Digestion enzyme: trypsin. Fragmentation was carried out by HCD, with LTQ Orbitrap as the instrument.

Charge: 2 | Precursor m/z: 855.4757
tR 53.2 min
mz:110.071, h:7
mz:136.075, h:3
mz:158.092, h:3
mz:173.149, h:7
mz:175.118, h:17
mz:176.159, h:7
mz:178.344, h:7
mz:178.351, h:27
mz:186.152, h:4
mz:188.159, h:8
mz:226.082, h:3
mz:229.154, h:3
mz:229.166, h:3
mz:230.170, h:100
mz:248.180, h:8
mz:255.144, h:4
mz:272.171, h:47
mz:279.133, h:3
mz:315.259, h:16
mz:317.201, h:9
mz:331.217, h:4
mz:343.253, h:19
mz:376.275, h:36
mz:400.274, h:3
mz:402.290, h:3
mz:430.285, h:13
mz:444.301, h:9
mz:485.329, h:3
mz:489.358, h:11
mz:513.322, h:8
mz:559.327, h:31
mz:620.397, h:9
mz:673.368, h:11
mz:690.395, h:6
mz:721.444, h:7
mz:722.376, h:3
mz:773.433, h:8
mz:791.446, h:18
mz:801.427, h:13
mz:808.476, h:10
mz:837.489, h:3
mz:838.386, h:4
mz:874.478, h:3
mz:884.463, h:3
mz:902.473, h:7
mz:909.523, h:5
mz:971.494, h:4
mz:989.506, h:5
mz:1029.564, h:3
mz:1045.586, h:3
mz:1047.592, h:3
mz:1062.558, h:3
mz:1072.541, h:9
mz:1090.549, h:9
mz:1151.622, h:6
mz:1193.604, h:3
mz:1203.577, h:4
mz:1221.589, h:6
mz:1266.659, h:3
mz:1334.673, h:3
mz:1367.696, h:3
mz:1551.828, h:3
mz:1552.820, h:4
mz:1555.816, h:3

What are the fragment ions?
y1 +K[+229.1629] 376.275; y2 +I 489.358; y3 +M 620.397; y4 +T 721.444; y5 +S 808.476; y6 +T 909.523; y8 +NQ 1151.622; y9 +D 1266.659; y10 +T 1367.696; b1 +[+229.1629]-L 343.253; b2 +T 444.301; b3 +D 559.327; b4 +N 673.368; b5 +Q 801.427; b6 +T 902.473; b7 +S 989.506; b8 +T 1090.549; b9 +M 1221.589; b10 +I 1334.673; y5-NH3 791.446; b6-H2O 884.463; b7-H2O 971.494; b8-H2O 1072.541; b9-H2O 1203.577; a1 315.259; a5 773.433; a6 874.478; a8 1062.558; a9 1193.604; intact tag 230.170

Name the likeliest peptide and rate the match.
[+229.1629]-LTDNQTSTMIK[+229.1629]
Chance of being right: 99%

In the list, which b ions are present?
b1, b2, b3, b4, b5, b6, b7, b8, b9 and b10.